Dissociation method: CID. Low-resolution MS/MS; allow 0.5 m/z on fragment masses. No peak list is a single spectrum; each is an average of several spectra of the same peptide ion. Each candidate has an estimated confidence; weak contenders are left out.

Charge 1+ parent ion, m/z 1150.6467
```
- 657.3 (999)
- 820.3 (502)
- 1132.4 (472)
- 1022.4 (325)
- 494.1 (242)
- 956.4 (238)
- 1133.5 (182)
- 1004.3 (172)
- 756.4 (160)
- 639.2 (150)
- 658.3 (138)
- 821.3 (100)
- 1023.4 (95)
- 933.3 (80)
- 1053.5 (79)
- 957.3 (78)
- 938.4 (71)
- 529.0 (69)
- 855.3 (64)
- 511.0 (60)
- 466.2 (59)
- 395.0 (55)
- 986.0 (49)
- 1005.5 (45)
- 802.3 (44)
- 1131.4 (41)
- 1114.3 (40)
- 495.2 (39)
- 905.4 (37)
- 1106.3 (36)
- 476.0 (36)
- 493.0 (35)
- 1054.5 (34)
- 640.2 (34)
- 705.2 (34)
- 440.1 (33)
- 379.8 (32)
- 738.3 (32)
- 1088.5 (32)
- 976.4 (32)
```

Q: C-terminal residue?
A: The residue is lysine (K).

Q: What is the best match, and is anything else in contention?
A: PPTVVPGGDLAK
ID confidence: very high, 99%

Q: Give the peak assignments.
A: b5 at 494.1; b5+i at 495.2; y7-H2O at 639.2; y7-H2O+i at 640.2; y7 at 657.3; y7+i at 658.3; y8 at 756.4; b9-H2O at 802.3; b9 at 820.3; b9+i at 821.3; y10 at 956.4; y10+i at 957.3; b11 at 1004.3; precursor-H2O at 1132.4